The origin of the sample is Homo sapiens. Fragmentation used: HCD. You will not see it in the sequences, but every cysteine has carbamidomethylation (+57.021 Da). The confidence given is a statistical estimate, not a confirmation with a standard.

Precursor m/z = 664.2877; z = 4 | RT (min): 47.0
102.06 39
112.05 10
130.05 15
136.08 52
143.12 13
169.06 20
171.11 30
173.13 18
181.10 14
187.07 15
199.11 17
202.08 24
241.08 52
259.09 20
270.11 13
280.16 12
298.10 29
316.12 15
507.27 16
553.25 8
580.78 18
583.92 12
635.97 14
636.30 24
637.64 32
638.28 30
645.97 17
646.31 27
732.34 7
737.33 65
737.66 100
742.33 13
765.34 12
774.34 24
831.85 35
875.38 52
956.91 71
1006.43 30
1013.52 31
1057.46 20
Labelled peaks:
  102.06 a1
  136.08 imm. Y
  169.06 b2-H2O
  171.11 int PT-CO
  181.10 int PT-H2O
  187.07 b2
  199.11 int PT
  241.08 int EE-H2O
  259.09 int EE
  298.10 b3-H2O
  316.12 b3
  580.78 y10++
  583.92 y15+++
  636.30 y11-H2O++
  638.28 y16+++
  737.33 y19+++
  737.66 y19+++ iso1
  742.33 b7
  765.34 y13-H2O++
  774.34 y13++
  831.85 y14++
  875.38 y15++
  956.91 y16++
  1006.43 y17++
Candidate sequences: {"EGEEPTVYSDEEEPKDESARKN(deam)D": "90%"}
Modified residues: deamidation on N22
Calculated monoisotopic mass: 2653.1151 Da
Precursor mass error: +2.5 ppm
Share of listed intensity explained: 74%
From protein: Membrane-associated progesterone receptor component 1 (PGRMC1, O00264)
Position in protein: 173-195
Taxon: Homo sapiens
Precursor neutral mass: 2653.122 Da